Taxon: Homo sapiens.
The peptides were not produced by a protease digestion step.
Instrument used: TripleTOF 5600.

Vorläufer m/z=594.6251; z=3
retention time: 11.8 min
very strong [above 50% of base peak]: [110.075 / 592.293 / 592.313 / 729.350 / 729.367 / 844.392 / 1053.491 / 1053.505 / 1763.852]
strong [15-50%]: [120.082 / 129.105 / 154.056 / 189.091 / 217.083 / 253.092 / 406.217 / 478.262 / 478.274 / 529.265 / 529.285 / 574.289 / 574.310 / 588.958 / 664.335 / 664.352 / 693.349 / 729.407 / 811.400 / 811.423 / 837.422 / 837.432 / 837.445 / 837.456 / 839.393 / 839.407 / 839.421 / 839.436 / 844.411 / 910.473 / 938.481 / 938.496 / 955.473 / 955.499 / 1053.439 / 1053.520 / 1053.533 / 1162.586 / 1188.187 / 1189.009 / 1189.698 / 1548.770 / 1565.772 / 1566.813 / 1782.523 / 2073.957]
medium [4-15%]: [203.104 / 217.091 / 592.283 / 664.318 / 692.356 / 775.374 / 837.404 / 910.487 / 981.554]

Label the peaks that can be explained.
| m/z | ion |
|---|---|
| 592.313 | y5 |
| 729.367 | y6 |
| 1053.505 | b9 |
| 844.392 | y7 |
| 1565.772 | y13 |
| 588.958 | prec-NH3^3 |
| 189.091 | a2 |
| 478.262 | y4 |
| 811.423 | a7 |
| 839.407 | b7 |
| 217.083 | b2 |
| 529.265 | b5 |
| 1548.770 | y13-NH3 |
| 938.481 | b8 |
| 664.352 | a6 |
| 120.082 | F immonium |
| 574.289 | y5-H2O |
| 910.487 | a8 |
| 692.356 | b6 |
| 203.104 | y2-H2O |

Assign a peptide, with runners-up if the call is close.
SEGVRYFVDHNTRTT
Assignment confidence: almost certain
Lower-ranked matches: none in contention